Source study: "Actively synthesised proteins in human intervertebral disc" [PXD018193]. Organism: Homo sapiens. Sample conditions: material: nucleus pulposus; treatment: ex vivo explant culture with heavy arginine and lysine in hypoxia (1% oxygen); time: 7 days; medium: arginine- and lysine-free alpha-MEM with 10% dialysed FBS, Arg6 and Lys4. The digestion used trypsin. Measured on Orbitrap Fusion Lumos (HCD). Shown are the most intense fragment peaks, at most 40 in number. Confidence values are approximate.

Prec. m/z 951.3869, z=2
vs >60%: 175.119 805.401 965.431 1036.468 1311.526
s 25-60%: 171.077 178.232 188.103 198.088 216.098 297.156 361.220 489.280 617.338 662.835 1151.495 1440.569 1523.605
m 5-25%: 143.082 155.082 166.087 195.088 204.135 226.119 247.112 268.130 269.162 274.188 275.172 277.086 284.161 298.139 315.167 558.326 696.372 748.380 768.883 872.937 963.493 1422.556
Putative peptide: NTVM[Oxidation]EC[Carbamidomethyl]DAC[Carbamidomethyl]GMQQSVR
Conf.: 99%
Chemical formula: C71H120N24O29S4 | Mass error: +3.0 ppm | Share of listed intensity explained: 72% | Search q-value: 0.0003 | Source protein: Cartilage oligomeric matrix protein (COMP, P49747) | Neutral mass: 1900.759 Da | Stretches of unproven order: N1-T2
Ions assigned: 1036.468 (y9), 805.401 (y7), 965.431 (y8), 175.119 (y1), 1311.526 (y11), 1440.569 (y12), 1151.495 (y10), 216.098 (b2), 1523.605 (y13-CH4SO), 297.156 (b3-H2O), 198.088 (b2-H2O), 361.220 (y3), 617.338 (y5), 188.103 (a2), 489.280 (y4), 315.167 (b3), 277.086 (internal-M[Oxidation]E), 1422.556 (y12-H2O), 274.188 (y2), 748.380 (y6), 298.139 (b3-NH3), 247.112 (internal-VM[Oxidation])